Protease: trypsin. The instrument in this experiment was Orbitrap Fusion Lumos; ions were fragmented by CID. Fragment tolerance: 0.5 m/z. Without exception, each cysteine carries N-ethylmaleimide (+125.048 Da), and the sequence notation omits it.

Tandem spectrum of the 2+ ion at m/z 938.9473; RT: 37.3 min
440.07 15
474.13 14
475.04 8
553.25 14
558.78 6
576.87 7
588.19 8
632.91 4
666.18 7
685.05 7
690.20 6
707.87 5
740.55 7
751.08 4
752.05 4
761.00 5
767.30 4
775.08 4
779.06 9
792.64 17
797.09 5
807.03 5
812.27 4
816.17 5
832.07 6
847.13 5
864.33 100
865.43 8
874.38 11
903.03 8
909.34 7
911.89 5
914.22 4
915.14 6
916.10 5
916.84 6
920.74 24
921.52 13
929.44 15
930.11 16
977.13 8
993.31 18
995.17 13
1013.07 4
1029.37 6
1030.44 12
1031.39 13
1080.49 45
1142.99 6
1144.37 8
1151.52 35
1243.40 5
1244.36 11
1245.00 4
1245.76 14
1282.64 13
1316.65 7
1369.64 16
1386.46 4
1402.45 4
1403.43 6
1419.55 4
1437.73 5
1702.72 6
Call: EYSQSMASEPTLLQHR
Reliability: 0.99
Mods: none | Formula: C79H125N23O28S | Intensity explained: 51% | Backbone bonds with an ion: 13 of 15 | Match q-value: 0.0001 | Source protein: Epidermal growth factor receptor kinase substrate 8-like protein 3 (Eps8l3, Q91WL0) | Protein positions: 15-30 | Residues the ladder does not order: S3-Q4, Q14-H15
Fragment matches:
440.07: y3
553.25: y4
666.18: y5
767.30: y6
864.33: y7
993.31: y8
1080.49: y9
1151.52: y10
1282.64: y11
1369.64: y12
792.64: y14++
874.38: y15++
797.09: b7
1702.72: b15
995.17: b9-H2O
1419.55: b13-H2O
930.11: precursor-H2O++
865.43: y7 isotope